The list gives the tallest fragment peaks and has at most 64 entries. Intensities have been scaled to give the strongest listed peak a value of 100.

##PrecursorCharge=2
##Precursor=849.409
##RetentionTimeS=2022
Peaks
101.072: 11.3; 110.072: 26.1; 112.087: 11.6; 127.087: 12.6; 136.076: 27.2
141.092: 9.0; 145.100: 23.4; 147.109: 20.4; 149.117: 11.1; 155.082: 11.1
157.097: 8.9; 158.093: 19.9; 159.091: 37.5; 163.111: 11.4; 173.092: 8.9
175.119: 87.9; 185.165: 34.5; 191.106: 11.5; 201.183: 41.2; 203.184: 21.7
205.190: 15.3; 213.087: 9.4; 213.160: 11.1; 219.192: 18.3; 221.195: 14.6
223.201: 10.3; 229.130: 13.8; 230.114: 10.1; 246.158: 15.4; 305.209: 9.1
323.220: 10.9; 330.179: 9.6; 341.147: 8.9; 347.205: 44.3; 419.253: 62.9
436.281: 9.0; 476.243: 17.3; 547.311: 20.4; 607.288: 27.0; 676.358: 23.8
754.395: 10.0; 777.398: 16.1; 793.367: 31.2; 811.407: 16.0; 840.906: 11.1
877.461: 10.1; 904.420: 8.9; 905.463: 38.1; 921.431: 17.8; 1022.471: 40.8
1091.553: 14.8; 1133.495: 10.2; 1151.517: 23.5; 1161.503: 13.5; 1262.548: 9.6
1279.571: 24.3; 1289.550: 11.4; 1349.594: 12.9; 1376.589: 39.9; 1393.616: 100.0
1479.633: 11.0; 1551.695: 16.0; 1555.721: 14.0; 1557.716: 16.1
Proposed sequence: [iTRAQ8plex]-NQETQWMETAR [0.99]
Mods: an iTRAQ 8-plex tag on the N-terminus | Calculated mass: 1696.8146 Da | Matched intensity: 51% | Bond coverage: 10 of 10 | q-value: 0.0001 | Neutral mass: 1696.803 Da
Explained peaks: {"101.072": "imm(Q)", "112.087": "imm(R-NH3)", "155.082": "internal TA-H2O", "158.093": "y(1)-NH3+", "159.091": "imm(W)", "173.092": "internal TA", "175.119": "y(1)+", "229.130": "y(2)-NH3+", "230.114": "internal TQ", "246.158": "y(2)+", "330.179": "y(3)-NH3+", "347.205": "y(3)+", "419.253": "b(1)+", "476.243": "y(4)+", "547.311": "b(2)+", "607.288": "y(5)+", "676.358": "b(3)+", "777.398": "b(4)+", "793.367": "y(6)+", "840.906": "parent-NH3++", "905.463": "b(5)+", "921.431": "y(7)+", "1022.471": "y(8)+", "1091.553": "b(6)+", "1133.495": "y(9)-H2O+", "1151.517": "y(9)+", "1262.548": "y(10)-NH3+", "1279.571": "y(10)+"}

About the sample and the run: Organism of origin: Capra hircus. Protease for the digest: trypsin. Acquisition was done on Q Exactive HF.